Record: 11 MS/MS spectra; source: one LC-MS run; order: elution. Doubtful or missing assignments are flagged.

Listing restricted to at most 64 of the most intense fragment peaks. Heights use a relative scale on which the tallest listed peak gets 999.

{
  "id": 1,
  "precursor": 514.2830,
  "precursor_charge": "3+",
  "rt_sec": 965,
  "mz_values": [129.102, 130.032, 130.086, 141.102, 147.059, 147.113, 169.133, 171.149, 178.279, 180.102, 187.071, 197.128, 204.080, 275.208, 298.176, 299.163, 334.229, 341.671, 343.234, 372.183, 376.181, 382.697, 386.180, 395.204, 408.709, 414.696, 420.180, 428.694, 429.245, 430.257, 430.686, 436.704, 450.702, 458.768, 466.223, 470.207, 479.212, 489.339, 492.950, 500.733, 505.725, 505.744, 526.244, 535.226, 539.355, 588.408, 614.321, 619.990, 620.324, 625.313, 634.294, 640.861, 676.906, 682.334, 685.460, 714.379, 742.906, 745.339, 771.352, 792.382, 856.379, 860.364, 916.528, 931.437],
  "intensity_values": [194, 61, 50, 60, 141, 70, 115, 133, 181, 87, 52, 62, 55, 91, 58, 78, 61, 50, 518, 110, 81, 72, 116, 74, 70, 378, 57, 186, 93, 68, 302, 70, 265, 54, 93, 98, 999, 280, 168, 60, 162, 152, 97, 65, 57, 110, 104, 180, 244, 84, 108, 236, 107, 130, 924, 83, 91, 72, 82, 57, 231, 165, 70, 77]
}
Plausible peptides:
* LM[+15.9949]HQVGC[+71.0371]PVTIKK (confidence 0.90)
From protein: Homoserine dehydrogenase (hom, P19582)
Species: Bacillus subtilis
Annotation:
m/z 129.102: y1-H2O
m/z 130.086: y1-NH3
m/z 147.113: y1
m/z 197.128: b2-CH4SO
m/z 275.208: y2
m/z 298.176: int PVT
m/z 334.229: y6-H2O^2
m/z 341.671: b6^2
m/z 343.234: y6^2
m/z 420.180: b7-NH3^2
m/z 428.694: b7^2
m/z 430.257: y7^2
m/z 458.768: y8^2
m/z 489.339: y4
m/z 492.950: precursor-CH4SO^3
m/z 526.244: b4
m/z 539.355: int PVTIK
m/z 588.408: y5
m/z 625.313: b5
m/z 640.861: y11^2
m/z 682.334: b6
m/z 685.460: y6
m/z 714.379: y12^2
m/z 792.382: b7-CH4SO
m/z 856.379: b7
m/z 916.528: y8

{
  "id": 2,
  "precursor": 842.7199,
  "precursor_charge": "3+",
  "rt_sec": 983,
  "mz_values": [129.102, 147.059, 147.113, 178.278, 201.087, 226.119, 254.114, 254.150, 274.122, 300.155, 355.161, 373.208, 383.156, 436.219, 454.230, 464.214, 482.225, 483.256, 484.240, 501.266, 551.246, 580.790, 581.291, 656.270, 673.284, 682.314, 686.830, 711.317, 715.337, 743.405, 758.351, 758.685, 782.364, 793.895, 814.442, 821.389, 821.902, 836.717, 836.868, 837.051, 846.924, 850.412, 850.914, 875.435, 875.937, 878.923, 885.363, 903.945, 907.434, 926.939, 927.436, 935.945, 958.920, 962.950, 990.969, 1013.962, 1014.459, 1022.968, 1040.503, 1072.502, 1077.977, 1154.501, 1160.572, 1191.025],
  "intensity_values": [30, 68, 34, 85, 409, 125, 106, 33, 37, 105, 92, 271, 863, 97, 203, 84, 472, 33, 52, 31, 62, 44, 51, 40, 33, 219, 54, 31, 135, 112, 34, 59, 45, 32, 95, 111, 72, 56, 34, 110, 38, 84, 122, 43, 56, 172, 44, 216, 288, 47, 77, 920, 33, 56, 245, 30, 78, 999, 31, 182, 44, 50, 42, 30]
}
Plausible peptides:
* [-17.0265]-QAAEVC[+71.0371]GGGGGGRPDM[+15.9949]AQAGGKQPEK (confidence 0.90)
From protein: Alanine--tRNA ligase (alaS, O34526)
Species: Bacillus subtilis
Annotation:
m/z 129.102: y1-H2O
m/z 147.113: y1
m/z 201.087: int AE
m/z 226.119: a3
m/z 254.114: b3
m/z 274.122: int VC[+71.0371]
m/z 300.155: int AEV
m/z 355.161: a4
m/z 373.208: y3
m/z 383.156: b4
m/z 454.230: a5
m/z 464.214: b5-H2O
m/z 482.225: b5
m/z 483.256: y4-H2O
m/z 484.240: y4-NH3
m/z 501.266: y4
m/z 580.790: y11^2
m/z 581.291: y11^2 13C
m/z 656.270: b6
m/z 686.830: y13^2
m/z 743.405: y7
m/z 758.351: y23^3
m/z 758.685: y23^3 13C
m/z 814.442: y8
m/z 821.389: precursor-CH4SO^3
m/z 821.902: y16^2
m/z 836.717: precursor-H2O^3
m/z 837.051: precursor-NH3^3
m/z 846.924: y18-CH4SO^2
m/z 850.412: y17^2
m/z 850.914: y17^2 13C
m/z 875.435: y19-CH4SO^2
m/z 875.937: y19-CH4SO^2 13C
m/z 878.923: y18^2
m/z 903.945: y20-CH4SO^2
m/z 907.434: y19^2
m/z 926.939: y20-H2O^2
m/z 927.436: y20-NH3^2
m/z 935.945: y20^2
m/z 990.969: y21-CH4SO^2
m/z 1013.962: y21-H2O^2
m/z 1014.459: y21-NH3^2
m/z 1022.968: y21^2
m/z 1040.503: y22-CH4SO^2
m/z 1072.502: y22^2
m/z 1154.501: b13
m/z 1160.572: y11

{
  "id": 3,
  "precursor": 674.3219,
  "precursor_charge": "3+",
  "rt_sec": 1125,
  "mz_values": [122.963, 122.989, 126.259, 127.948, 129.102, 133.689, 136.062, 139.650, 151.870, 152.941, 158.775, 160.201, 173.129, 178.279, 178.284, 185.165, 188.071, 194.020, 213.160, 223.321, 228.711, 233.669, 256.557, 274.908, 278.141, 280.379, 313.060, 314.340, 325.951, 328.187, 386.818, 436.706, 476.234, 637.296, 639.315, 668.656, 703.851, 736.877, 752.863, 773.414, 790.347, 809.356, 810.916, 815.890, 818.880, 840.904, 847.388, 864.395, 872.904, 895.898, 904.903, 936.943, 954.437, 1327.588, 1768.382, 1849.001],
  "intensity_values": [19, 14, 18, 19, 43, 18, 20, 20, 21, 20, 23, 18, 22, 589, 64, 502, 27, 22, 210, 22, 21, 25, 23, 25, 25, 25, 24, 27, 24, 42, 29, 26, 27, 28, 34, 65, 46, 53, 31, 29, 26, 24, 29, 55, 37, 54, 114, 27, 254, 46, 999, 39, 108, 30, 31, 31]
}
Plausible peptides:
* LVDGDDLM[+15.9949]LHC[+71.0371]M[+15.9949]QATKK (confidence 0.90)
From protein: Putative adenine deaminase YerA (yerA, O34909)
Species: Bacillus subtilis
Annotation:
m/z 129.102: y1-H2O
m/z 185.165: a2
m/z 213.160: b2
m/z 328.187: b3
m/z 703.851: y11^2
m/z 818.880: y13^2
m/z 847.388: y14^2
m/z 872.904: y15-CH4SO^2
m/z 895.898: y15-H2O^2
m/z 904.903: y15^2
m/z 954.437: y16^2

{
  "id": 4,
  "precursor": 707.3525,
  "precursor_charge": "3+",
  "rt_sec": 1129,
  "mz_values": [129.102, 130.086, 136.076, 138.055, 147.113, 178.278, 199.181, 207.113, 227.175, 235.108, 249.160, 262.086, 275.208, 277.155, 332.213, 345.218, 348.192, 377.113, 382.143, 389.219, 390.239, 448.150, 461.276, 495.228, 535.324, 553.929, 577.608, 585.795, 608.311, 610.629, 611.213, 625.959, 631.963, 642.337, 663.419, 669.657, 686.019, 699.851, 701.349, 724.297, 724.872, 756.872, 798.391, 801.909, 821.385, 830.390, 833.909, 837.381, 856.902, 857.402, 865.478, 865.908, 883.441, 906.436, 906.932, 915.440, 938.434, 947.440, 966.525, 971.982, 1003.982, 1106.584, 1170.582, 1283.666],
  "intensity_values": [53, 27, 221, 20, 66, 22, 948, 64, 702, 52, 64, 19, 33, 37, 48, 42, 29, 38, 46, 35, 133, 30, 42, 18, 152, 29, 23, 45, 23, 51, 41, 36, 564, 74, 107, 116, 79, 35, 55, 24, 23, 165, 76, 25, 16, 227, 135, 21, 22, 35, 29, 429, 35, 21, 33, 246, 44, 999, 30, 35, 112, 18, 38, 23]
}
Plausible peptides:
* ILYAM[Oxidation]NDLGM[Oxidation]TSDKPYKK (confidence 0.99)
Modified residues: oxidation on M5 and oxidation on M10
Bonds covered: 14 of 17
From protein: DNA gyrase subunit A (gyrA, P05653)
Species: Bacillus subtilis
Annotation:
m/z 129.102: y1-H2O
m/z 130.086: y1-NH3
m/z 136.076: Y immonium
m/z 147.113: y1
m/z 199.181: a2
m/z 207.113: int YA-CO
m/z 227.175: b2
m/z 235.108: int YA
m/z 249.160: int LY-CO
m/z 262.086: int M[Oxidation]N
m/z 275.208: y2
m/z 277.155: int LY
m/z 332.213: y5^2
m/z 348.192: int LYA
m/z 377.113: int M[Oxidation]ND
m/z 382.143: int YAM[Oxidation]
m/z 389.219: int KPY
m/z 390.239: b3
m/z 448.150: int AM[Oxidation]ND
m/z 461.276: b4
m/z 495.228: int LYAM[Oxidation]
m/z 535.324: y4
m/z 577.608: y15^3
m/z 585.795: y10^2
m/z 608.311: b5
m/z 631.963: y16^3
m/z 642.337: y11^2
m/z 663.419: y5
m/z 669.657: y17^3
m/z 686.019: precursor-CH4SO^3
m/z 699.851: y12^2
m/z 701.349: precursor-H2O^3
m/z 724.872: y13-CH4SO^2
m/z 756.872: y13^2
m/z 798.391: y14-CH4SO^2
m/z 821.385: y14-H2O^2
m/z 830.390: y14^2
m/z 833.909: y15-CH4SO^2
m/z 837.381: b7
m/z 856.902: y15-H2O^2
m/z 857.402: y15-NH3^2
m/z 865.478: y7
m/z 865.908: y15^2
m/z 915.440: y16-CH4SO^2
m/z 938.434: y16-H2O^2
m/z 947.440: y16^2
m/z 966.525: y8
m/z 971.982: y17-CH4SO^2
m/z 1003.982: y17^2
m/z 1106.584: y10-CH4SO
m/z 1170.582: y10
m/z 1283.666: y11

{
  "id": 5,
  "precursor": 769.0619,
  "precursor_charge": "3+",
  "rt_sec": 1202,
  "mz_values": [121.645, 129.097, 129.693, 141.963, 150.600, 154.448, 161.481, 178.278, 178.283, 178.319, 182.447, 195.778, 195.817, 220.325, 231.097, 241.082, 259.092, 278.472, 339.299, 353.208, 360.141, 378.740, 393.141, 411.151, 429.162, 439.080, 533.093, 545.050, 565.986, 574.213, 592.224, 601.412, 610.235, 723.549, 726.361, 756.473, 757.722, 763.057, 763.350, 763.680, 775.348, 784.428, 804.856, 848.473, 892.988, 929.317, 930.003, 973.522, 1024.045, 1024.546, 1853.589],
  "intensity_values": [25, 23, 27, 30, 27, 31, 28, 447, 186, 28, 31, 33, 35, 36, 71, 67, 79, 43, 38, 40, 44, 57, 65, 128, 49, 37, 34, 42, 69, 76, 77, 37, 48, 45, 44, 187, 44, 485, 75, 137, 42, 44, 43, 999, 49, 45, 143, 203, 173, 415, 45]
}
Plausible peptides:
* EETSYPASAAGDKEIPVTGVRK (confidence 0.60)
Annotation:
m/z 231.097: a2
m/z 241.082: b2-H2O
m/z 259.092: b2
m/z 360.141: b3
m/z 378.740: y7^2
m/z 429.162: b4-H2O
m/z 592.224: b5-H2O
m/z 610.235: b5
m/z 756.473: y7
m/z 763.057: precursor-H2O^3
m/z 775.348: b15^2
m/z 848.473: y17^2
m/z 930.003: y18^2
m/z 973.522: y19^2
m/z 1024.045: y20^2
m/z 1024.546: y20^2 13C

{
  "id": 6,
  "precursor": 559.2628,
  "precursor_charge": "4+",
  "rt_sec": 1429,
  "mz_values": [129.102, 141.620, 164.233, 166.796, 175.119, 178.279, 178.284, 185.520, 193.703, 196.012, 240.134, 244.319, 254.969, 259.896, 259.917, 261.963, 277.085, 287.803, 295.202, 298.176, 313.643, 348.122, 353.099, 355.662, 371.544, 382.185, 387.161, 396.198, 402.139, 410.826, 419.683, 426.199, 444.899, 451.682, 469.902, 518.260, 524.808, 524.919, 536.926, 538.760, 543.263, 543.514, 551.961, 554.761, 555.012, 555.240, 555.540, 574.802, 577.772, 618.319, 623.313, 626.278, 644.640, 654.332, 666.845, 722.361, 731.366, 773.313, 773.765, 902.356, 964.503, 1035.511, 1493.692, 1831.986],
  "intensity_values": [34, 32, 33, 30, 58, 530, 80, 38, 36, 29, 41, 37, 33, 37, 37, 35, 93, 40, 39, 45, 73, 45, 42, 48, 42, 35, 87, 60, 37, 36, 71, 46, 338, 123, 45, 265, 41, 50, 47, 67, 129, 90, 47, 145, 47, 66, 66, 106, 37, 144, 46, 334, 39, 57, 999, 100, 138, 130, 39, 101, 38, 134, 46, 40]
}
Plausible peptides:
* [Gln->pyro-Glu]-QKADEAM[Oxidation]EPSLPFHENVHR (confidence 0.99)
Modified residues: cyclisation to pyroglutamate on the N-terminus and oxidation on M7
Bonds covered: 12 of 18
From protein: Uncharacterized HTH-type transcriptional regulator YhgD (yhgD, P32398)
Species: Bacillus subtilis
Annotation:
m/z 175.119: y1
m/z 240.134: b2
m/z 277.085: int M[Oxidation]E
m/z 298.176: int PSL
m/z 313.643: b6^2
m/z 348.122: int EAM[Oxidation]
m/z 382.185: int PFH
m/z 387.161: b7^2
m/z 396.198: y6^2
m/z 426.199: b4
m/z 444.899: y11^3
m/z 451.682: b8^2
m/z 518.260: y8^2
m/z 536.926: y13^3
m/z 543.263: precursor-CH4SO^4
m/z 543.514: precursor-CH4SO^4 13C
m/z 554.761: precursor-H2O^4
m/z 555.012: precursor-NH3^4
m/z 555.240: b5
m/z 574.802: y9^2
m/z 618.319: y10^2
m/z 626.278: b6
m/z 654.332: y5
m/z 666.845: y11^2
m/z 722.361: y12-H2O^2
m/z 731.366: y12^2
m/z 773.313: b7
m/z 902.356: b8
m/z 1035.511: y8

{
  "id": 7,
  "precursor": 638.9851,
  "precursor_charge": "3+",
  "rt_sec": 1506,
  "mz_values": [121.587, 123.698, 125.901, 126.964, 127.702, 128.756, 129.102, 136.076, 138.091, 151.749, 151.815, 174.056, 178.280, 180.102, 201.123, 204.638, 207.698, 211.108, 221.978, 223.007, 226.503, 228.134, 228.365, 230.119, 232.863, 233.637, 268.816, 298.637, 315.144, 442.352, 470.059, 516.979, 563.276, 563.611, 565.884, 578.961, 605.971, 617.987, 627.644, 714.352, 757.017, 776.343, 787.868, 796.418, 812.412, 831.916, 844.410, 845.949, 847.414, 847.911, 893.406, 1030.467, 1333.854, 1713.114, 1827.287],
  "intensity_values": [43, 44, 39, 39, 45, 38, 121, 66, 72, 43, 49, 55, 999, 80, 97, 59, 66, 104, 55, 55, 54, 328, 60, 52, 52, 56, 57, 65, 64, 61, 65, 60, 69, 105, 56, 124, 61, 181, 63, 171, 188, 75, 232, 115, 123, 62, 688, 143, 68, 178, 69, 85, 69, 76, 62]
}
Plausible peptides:
* VQLM[Oxidation]GGVALHDGNIAEM[Oxidation]K (confidence 0.90)
Modified residues: oxidation on M4 and oxidation on M17
Bonds covered: 5 of 17
From protein: Protein translocase subunit SecA (secA, P28366)
Species: Bacillus subtilis
Annotation:
m/z 129.102: y1-H2O
m/z 211.108: b2-NH3
m/z 228.134: b2
m/z 563.276: y10-H2O^2
m/z 714.352: y14^2
m/z 787.868: y15^2
m/z 812.412: y16-CH4SO^2
m/z 844.410: y16^2
m/z 893.406: y8
m/z 1030.467: y9

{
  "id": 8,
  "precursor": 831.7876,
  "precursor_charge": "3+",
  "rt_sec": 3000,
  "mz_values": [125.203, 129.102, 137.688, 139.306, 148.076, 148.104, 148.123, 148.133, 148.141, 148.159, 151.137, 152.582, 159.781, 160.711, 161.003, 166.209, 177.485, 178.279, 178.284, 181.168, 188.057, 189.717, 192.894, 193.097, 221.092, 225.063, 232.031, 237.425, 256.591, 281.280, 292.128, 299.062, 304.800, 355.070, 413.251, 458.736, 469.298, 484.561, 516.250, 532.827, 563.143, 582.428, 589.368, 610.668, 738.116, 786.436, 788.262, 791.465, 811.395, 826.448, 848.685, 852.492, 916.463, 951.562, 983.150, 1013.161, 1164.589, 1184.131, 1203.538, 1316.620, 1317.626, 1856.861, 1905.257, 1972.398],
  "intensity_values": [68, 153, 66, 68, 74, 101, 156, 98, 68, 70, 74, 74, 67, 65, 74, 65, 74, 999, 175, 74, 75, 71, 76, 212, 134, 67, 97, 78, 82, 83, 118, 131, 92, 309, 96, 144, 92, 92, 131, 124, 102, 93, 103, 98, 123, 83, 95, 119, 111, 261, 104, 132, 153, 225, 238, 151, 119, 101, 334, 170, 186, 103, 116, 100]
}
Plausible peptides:
* KQGVTPGLAVILIGDDPASHSYVR (confidence 0.90)
Modified residues: none
Bonds covered: 8 of 23
From protein: Bifunctional protein FolD (folD, P54382)
Species: Bacillus subtilis
Annotation:
m/z 413.251: b4
m/z 458.736: y8^2
m/z 516.250: y9^2
m/z 532.827: b11^2
m/z 589.368: b12^2
m/z 852.492: b9
m/z 916.463: y8
m/z 951.562: b10
m/z 1203.538: y11
m/z 1316.620: y12
m/z 1317.626: y12 13C

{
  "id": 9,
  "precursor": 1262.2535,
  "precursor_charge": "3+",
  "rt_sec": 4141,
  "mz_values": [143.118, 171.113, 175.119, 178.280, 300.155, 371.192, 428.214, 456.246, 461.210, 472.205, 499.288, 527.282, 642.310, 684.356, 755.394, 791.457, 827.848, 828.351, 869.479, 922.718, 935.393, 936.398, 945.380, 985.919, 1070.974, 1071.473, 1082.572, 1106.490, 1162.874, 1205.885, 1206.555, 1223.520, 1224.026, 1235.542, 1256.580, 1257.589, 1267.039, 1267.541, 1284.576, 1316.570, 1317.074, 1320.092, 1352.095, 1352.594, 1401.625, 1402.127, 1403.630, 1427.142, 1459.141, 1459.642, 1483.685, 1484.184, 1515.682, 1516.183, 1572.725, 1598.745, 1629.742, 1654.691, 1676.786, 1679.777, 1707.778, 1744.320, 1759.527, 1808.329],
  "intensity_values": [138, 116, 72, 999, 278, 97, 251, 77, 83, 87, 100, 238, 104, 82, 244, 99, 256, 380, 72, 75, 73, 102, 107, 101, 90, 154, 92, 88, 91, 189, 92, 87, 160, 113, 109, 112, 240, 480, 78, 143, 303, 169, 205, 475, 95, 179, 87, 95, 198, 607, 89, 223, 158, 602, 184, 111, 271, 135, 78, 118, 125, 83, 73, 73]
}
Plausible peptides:
* AVEAGVDIIDVAVSSM[Oxidation]AGLTSQPSASGFYHAM[Oxidation]EGNDR (confidence 0.99)
Modified residues: oxidation on M16 and oxidation on M32
Bonds covered: 21 of 36
From protein: Pyruvate carboxylase (pyc, Q9KWU4)
Species: Bacillus subtilis
Annotation:
m/z 143.118: a2
m/z 171.113: b2
m/z 175.119: y1
m/z 300.155: b3
m/z 371.192: b4
m/z 428.214: b5
m/z 461.210: y4
m/z 499.288: a6
m/z 527.282: b6
m/z 642.310: b7
m/z 755.394: b8
m/z 827.848: y15^2
m/z 828.351: y15^2 13C
m/z 935.393: y17^2
m/z 945.380: y8
m/z 985.919: y18^2
m/z 1070.974: y20^2
m/z 1071.473: y20^2 13C
m/z 1082.572: b11
m/z 1106.490: y21^2
m/z 1223.520: y23^2
m/z 1224.026: y23^2 13C
m/z 1256.580: precursor-NH3^3
m/z 1267.039: y24^2
m/z 1267.541: y24^2 13C
m/z 1284.576: y25-CH4SO^2
m/z 1316.570: y25^2
m/z 1317.074: y25^2 13C
m/z 1320.092: y26-CH4SO^2
m/z 1352.095: y26^2
m/z 1352.594: y26^2 13C
m/z 1401.625: y27^2
m/z 1402.127: y27^2 13C
m/z 1427.142: y28-CH4SO^2
m/z 1459.141: y28^2
m/z 1459.642: y28^2 13C
m/z 1483.685: y29-CH4SO^2
m/z 1484.184: y29-CH4SO^2 13C
m/z 1515.682: y29^2
m/z 1629.742: y31^2
m/z 1654.691: y15
m/z 1707.778: y33^2

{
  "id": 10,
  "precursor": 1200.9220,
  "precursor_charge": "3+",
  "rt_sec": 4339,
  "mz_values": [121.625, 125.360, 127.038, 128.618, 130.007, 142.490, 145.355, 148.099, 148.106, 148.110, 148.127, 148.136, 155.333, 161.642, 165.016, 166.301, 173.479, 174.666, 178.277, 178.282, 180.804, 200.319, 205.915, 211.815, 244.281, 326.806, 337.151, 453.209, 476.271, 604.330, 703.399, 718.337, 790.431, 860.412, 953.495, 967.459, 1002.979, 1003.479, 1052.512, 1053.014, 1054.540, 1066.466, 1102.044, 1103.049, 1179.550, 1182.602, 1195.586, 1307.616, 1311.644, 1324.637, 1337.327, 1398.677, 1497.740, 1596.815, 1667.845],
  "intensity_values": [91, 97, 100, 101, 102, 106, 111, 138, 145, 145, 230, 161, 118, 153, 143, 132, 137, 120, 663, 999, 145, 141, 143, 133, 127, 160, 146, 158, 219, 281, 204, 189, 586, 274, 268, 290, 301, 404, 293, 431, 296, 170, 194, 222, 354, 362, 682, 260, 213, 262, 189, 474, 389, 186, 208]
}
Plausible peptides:
* TFTLHC[+71.0371]EYLQQVNADVAVVSEQTYSVQSLEK (confidence 0.90)
From protein: Inosose dehydratase (iolE, P42416)
Species: Bacillus subtilis
Annotation:
m/z 476.271: y4
m/z 604.330: y5
m/z 703.399: y6
m/z 718.337: b11^2
m/z 790.431: y7
m/z 860.412: b14^2
m/z 953.495: y8
m/z 967.459: b16^2
m/z 1002.979: b17^2
m/z 1003.479: b17^2 13C
m/z 1052.512: b18^2
m/z 1053.014: b18^2 13C
m/z 1054.540: y9
m/z 1066.466: b8
m/z 1102.044: b19^2
m/z 1179.550: b9
m/z 1182.602: y10
m/z 1307.616: b10
m/z 1311.644: y11
m/z 1324.637: b23^2
m/z 1398.677: y12
m/z 1497.740: y13
m/z 1596.815: y14
m/z 1667.845: y15

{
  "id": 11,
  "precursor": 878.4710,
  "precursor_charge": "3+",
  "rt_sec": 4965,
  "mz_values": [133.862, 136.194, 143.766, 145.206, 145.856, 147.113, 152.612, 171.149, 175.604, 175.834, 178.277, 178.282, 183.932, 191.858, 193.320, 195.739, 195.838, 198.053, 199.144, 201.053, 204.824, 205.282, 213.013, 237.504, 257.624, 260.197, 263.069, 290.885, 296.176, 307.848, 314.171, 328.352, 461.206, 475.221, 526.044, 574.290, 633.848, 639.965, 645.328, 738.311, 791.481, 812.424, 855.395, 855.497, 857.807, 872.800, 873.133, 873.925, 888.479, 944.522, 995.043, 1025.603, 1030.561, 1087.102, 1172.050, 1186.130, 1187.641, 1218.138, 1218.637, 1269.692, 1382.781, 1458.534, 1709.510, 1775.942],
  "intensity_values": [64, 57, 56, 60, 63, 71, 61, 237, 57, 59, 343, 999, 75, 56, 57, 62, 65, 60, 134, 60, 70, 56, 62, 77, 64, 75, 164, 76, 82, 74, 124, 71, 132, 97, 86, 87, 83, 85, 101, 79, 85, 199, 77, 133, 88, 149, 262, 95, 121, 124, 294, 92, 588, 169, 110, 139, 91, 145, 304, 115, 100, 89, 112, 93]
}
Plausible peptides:
* VVDM[Oxidation]IATIQQHIDQGISFTLFLK (confidence 0.90)
Modified residues: oxidation on M4
Bonds covered: 10 of 22
From protein: Ribonucleoside-diphosphate reductase subunit alpha (nrdE, P50620)
Species: Bacillus subtilis
Annotation:
m/z 147.113: y1
m/z 171.149: a2
m/z 199.144: b2
m/z 260.197: y2
m/z 314.171: b3
m/z 461.206: b4
m/z 475.221: int VDM[Oxidation]I
m/z 574.290: b5
m/z 645.328: b6
m/z 812.424: y21^3
m/z 855.497: y7
m/z 872.800: precursor-NH3^3
m/z 873.133: precursor-NH3^3 13C
m/z 944.522: y16^2
m/z 995.043: y17^2
m/z 1025.603: y9
m/z 1030.561: y18^2
m/z 1087.102: y19^2
m/z 1186.130: y21-CH4SO^2
m/z 1218.138: y21^2
m/z 1218.637: y21^2 13C

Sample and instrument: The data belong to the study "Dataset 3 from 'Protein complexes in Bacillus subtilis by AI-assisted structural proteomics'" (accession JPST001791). Sample source (organism): Bacillus subtilis subsp. subtilis str. 168. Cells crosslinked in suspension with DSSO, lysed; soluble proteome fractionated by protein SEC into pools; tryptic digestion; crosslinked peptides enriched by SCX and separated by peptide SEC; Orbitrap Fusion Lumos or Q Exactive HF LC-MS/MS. The sample: strain: 168; material: cells, soluble proteome; treatment: in-cell crosslinking with DSSO; extract: crosslinked peptides enriched by cation exchange and size exclusion chromatography. For digestion, trypsin was used. Data acquired on Orbitrap Fusion Lumos.